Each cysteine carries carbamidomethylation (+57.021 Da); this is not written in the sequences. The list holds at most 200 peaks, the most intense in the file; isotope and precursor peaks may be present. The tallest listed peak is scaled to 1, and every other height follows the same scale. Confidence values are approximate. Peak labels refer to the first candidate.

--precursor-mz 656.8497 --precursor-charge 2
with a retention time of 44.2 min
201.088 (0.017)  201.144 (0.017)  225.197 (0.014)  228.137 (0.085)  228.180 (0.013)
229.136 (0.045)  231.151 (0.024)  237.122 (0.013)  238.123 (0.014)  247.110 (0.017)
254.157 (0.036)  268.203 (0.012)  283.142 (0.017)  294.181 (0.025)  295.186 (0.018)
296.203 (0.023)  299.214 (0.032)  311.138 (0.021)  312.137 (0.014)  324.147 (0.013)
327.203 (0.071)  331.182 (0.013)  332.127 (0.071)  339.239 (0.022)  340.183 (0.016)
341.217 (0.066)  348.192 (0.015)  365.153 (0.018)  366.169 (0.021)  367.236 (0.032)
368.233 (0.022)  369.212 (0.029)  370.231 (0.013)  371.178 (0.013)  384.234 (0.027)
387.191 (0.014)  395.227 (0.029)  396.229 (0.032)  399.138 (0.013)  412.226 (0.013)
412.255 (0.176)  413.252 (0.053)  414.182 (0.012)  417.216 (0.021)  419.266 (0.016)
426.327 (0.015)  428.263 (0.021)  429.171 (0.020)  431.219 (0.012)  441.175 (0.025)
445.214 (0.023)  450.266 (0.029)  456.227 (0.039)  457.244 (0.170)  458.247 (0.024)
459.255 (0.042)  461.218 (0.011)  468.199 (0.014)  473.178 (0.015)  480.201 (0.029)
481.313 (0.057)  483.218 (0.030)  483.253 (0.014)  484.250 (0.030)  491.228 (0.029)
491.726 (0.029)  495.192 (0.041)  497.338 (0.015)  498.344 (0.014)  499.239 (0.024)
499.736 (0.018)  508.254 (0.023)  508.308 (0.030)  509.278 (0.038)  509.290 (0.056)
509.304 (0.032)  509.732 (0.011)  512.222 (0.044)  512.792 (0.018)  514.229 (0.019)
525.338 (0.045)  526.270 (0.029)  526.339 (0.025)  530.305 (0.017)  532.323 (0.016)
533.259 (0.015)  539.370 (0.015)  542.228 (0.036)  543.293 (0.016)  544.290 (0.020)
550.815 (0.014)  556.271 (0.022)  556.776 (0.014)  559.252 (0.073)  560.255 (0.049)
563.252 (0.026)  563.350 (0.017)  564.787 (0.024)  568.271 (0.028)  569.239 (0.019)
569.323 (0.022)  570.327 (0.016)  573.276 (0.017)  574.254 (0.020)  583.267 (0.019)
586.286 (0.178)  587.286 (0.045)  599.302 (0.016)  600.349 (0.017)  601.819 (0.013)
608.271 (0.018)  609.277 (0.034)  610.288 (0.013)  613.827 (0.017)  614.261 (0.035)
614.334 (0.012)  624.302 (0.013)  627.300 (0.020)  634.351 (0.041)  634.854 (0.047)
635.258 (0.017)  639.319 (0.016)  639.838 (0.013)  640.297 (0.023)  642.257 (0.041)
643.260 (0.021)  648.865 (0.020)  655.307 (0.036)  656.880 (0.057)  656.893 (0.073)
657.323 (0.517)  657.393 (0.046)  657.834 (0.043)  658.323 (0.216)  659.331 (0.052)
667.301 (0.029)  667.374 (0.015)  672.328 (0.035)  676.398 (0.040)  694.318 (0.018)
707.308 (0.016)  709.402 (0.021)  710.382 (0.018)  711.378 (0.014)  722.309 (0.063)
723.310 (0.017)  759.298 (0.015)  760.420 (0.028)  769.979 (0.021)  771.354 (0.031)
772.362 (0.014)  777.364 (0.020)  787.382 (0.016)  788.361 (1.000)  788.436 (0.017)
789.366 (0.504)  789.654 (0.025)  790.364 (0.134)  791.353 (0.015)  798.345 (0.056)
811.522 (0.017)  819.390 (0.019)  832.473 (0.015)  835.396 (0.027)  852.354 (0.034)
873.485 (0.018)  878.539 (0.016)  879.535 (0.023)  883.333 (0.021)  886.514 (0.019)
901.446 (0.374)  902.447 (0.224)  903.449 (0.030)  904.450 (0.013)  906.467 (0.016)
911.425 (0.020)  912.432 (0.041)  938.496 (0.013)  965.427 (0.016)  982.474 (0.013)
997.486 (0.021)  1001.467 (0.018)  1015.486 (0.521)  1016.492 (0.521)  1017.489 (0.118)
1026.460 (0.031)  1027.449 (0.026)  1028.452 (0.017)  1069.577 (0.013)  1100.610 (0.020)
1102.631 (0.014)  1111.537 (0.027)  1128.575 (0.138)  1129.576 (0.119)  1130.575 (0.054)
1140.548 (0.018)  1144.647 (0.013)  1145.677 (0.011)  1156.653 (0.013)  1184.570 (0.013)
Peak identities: [(201.088, "int AE"), (283.142, "int YF-CO"), (294.181, "y2"), (311.138, "int YF"), (332.127, "int MAE"), (341.217, "int LLN"), (395.227, "b4-NH3"), (412.255, "b4"), (457.244, "y3"), (458.247, "y3 13C"), (495.192, "int MAEY"), (499.239, "y8-H2O^2"), (499.736, "y8-H2O^2 13C"), (508.254, "y8^2"), (508.308, "b5-NH3"), (525.338, "b5"), (526.339, "b5 13C"), (564.787, "y9^2"), (568.271, "y4-H2O"), (586.286, "y4"), (587.286, "y4 13C"), (639.319, "y5-H2O"), (640.297, "y5-NH3"), (709.402, "b7-H2O"), (788.361, "y6"), (789.366, "y6 13C"), (790.364, "y6 13C2"), (901.446, "y7"), (902.447, "y7 13C"), (903.449, "y7 13C2"), (904.450, "y7 13C3"), (997.486, "y8-H2O"), (1015.486, "y8"), (1016.492, "y8 13C"), (1017.489, "y8 13C2"), (1111.537, "y9-NH3"), (1128.575, "y9"), (1129.576, "y9 13C"), (1130.575, "y9 13C2")]
Best candidate: ALLNIMAEYFK (secure)
PTMs: none
Theoretical neutral mass: 1311.6897 Da
Precursor error: -3.7 ppm
Intensity explained: 52%
Backbone bonds with an ion: 7 of 10
Neutral mass: 1311.685 Da

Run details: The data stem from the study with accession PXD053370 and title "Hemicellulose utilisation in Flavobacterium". The specimen is from Flavobacterium sp. F52. Recorded for this sample: strain: DSM2064 (UW101); material: whole cells; medium: minimal A medium with xyloglucan. Enzyme used for proteolysis: trypsin. Acquisition instrument: Orbitrap Fusion.